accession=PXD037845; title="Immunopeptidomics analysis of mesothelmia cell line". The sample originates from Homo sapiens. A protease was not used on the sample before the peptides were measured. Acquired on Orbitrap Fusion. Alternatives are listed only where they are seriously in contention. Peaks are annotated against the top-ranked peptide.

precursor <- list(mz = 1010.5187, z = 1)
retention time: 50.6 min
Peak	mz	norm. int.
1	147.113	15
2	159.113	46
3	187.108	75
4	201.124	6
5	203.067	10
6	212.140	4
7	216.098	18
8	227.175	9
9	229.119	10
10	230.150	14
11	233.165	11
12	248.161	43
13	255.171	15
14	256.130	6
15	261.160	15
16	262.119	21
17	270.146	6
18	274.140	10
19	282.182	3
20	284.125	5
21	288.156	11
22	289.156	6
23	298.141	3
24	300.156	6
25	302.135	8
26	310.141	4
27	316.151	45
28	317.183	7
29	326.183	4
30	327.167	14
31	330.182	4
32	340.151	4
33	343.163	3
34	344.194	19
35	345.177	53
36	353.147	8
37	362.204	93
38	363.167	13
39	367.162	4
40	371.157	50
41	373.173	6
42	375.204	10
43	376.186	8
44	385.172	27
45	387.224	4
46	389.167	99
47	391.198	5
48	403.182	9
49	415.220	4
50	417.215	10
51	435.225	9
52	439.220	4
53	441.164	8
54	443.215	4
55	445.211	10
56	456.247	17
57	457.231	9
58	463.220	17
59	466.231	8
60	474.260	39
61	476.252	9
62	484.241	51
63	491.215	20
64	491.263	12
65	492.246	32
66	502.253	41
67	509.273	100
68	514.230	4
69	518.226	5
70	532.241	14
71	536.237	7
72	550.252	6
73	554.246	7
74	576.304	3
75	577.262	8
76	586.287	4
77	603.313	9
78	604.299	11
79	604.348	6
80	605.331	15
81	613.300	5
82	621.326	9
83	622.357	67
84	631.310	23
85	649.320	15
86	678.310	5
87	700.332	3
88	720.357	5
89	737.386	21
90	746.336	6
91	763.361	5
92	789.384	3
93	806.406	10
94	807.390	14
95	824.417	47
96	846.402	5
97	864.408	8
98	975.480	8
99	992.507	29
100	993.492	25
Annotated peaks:
y1	147.113
y2	248.161
y3	362.204
y4	509.273
y5	622.357
y6	737.386
y7	824.417
b2	187.108
b3	274.140
b4	389.167
b5	502.253
b6	649.320
b7	763.361
b8	864.408
y2-H2O	230.150
y3-H2O	344.194
y4-H2O	491.263
y4-NH3	492.246
y5-H2O	604.348
y5-NH3	605.331
y6-NH3	720.357
y7-H2O	806.406
y7-NH3	807.390
b4-H2O	371.157
b5-H2O	484.241
b6-H2O	631.310
b7-NH3	746.336
b8-H2O	846.402
a2	159.113
a5	474.260
a6	621.326
parent-H2O	992.507
parent-NH3	993.492
int DL-CO	201.124
int SD	203.067
int NT	216.098
int DL	229.119
int LF-CO	233.165
int LF	261.160
int FN	262.119
int VSD-H2O	284.125
int SDL-H2O	298.141
int VSD	302.135
int SDL	316.151
int FNT	363.167
int LFN	375.204
int DLF	376.186
int VSDL	415.220
int SDLF	463.220
int LFNT	476.252
First choice: SVSDLFNTK
Est. probability: 99%
Theoretical neutral mass: 1009.5080 Da; Error: +3.4 ppm; Intensity explained: 75%; Bond coverage: 7 of 8; Protein's organism: Homo sapiens; Observed mass: 1009.511 Da